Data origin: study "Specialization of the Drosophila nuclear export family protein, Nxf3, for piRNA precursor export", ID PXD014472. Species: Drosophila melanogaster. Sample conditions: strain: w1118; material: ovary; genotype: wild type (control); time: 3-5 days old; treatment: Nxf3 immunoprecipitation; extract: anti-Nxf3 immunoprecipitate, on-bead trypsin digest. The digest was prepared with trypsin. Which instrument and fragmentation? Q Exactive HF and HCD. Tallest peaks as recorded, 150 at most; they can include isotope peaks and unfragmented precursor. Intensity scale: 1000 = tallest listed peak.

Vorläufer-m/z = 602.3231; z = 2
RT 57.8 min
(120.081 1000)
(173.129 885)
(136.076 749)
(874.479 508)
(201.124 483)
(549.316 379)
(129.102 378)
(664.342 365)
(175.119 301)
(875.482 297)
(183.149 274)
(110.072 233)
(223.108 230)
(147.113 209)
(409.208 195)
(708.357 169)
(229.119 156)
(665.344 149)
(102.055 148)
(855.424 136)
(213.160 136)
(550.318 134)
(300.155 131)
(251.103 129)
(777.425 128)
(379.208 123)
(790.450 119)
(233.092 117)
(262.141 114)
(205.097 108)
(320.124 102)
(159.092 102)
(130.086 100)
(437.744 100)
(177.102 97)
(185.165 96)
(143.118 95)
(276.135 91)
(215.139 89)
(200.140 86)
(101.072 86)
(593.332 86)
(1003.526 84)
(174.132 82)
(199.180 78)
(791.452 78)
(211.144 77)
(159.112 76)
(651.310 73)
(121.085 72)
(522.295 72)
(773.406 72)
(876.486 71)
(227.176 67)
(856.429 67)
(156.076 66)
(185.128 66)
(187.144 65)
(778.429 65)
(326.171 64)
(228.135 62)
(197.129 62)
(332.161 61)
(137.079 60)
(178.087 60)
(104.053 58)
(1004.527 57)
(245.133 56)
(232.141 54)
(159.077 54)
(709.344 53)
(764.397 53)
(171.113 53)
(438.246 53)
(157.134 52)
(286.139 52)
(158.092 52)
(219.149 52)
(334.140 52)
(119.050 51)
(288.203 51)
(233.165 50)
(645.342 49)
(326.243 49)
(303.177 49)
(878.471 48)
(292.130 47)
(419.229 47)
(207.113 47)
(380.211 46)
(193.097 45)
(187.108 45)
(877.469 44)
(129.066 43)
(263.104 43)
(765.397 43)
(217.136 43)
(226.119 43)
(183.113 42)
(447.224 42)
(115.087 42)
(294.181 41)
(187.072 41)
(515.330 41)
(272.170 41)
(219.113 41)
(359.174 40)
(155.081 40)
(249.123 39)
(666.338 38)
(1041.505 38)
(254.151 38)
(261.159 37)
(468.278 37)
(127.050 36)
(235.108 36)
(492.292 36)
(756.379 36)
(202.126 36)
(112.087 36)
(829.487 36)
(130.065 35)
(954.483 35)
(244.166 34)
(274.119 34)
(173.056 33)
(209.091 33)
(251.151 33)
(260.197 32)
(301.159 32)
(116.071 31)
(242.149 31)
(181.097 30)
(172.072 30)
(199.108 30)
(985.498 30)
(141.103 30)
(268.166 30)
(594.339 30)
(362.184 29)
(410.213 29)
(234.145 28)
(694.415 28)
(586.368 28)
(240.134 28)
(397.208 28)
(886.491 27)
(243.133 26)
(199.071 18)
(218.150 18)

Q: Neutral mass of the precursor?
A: Computed: 1202.632 Da. Method: (m/z − 1.00728) × 2.

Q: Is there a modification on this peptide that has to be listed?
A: Modified: yes (deamidation on N6).

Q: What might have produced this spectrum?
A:
1. SLEPIN(+0.98)GIFGR: 99%

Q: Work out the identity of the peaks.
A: y1+ at 175.119, y2+ at 232.141, y3+ at 379.208, y4+ at 492.292, y5+ at 549.316, y6+ at 664.342, y7+ at 777.425, y8+ at 874.479, y8++ at 437.744, y9+ at 1003.526, b2+ at 201.124, y1-NH3+ at 158.092, y3-NH3+ at 362.184, b2-H2O+ at 183.113, b4-H2O+ at 409.208, b5-H2O+ at 522.295, a2+ at 173.129, int(IN(+0.98)G) at 286.139, int(PIN(+0.98)) at 326.171, imm. E at 102.055, imm. R-NH3 at 112.087, imm. F at 120.081, imm. F isotope at 121.085, a2+ isotope at 174.132, b2+ isotope at 202.126, y3+ isotope at 380.211, b4-H2O+ isotope at 410.213, y8++ isotope at 438.246, y5+ isotope at 550.318, y6+ isotope at 665.344, y7+ isotope at 778.429, y8+ isotope at 875.482, y8+ 2nd isotope at 876.486, y9+ isotope at 1004.527